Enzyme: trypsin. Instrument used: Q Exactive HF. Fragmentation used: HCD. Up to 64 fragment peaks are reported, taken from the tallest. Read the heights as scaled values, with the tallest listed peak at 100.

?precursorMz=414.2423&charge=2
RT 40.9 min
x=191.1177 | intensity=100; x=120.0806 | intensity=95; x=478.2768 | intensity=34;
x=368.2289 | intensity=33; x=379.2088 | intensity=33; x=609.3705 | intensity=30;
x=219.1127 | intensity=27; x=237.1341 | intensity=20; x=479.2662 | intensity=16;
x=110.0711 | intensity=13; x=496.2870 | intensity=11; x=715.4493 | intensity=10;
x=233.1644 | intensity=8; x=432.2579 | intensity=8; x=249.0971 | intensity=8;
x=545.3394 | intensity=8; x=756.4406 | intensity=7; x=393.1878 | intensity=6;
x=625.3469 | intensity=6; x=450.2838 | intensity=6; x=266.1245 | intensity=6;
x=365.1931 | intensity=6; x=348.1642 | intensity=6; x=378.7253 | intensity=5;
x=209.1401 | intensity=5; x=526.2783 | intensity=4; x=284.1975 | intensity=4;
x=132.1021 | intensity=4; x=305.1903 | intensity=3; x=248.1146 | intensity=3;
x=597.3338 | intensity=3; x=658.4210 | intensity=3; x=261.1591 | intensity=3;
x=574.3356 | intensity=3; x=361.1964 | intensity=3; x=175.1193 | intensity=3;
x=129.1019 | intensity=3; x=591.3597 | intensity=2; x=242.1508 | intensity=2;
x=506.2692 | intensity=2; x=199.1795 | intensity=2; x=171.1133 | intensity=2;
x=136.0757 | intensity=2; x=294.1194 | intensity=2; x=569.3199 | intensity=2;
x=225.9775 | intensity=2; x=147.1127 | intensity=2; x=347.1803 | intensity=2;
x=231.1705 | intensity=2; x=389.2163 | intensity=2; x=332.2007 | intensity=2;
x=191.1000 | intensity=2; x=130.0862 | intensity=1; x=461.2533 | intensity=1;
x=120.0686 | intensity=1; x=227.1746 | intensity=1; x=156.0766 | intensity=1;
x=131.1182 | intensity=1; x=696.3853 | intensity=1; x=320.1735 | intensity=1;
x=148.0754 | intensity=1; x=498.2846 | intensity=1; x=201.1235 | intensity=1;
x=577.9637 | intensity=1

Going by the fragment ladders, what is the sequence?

The precursor's neutral mass is 826.470 Da, given m/z 414.2423 and charge 2+.

From the C-terminus, the y series, with water plus one proton (19.018) as its origin:
y1 132.1021: +113.0843 = L/I
y2 231.1705: +99.0684 = V
y3 368.2289: +137.0584 = H
y4 496.2870: +128.0581 = Q
y5 609.3705: +113.0835 = L/I
y6 756.4406: +147.0701 = F
Last y ion to whole peptide (MH+): 71.04 = A

From a start of one proton (1.007), the b ions read from the N-terminal end:
b2 219.1127: +218.1054 = possibly A + F
b3 332.2007: +113.0880 = L/I
b(n) 696.3853: +364.1846 = unidentified residues
Mass difference, last b ion to MH+ minus H2O: 113.08 = L/I

The match is the peptide AFLQHVL. Its calculated mass is 826.470 Da. The masses do not tell L from I, so that choice is not read from the ladders.

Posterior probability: 0.99
Peak annotations: 110.0711: imm. H, 120.0806: imm. F, 132.1021: y1, 191.1177: a2, 209.1401: internal HV-CO, 219.1127: b2, 231.1705: y2, 233.1644: internal FL-CO, 237.1341: internal HV, 242.1508: internal LQ, 261.1591: internal FL, 266.1245: internal QH, 305.1903: y5(2+), 332.2007: b3, 365.1931: internal QHV, 368.2289: y3, 378.7253: y6(2+), 379.2088: internal LQH, 389.2163: internal FLQ, 478.2768: y4-H2O, 479.2662: y4-NH3, 496.2870: y4, 526.2783: internal FLQH, 609.3705: y5, 696.3853: b6, 756.4406: y6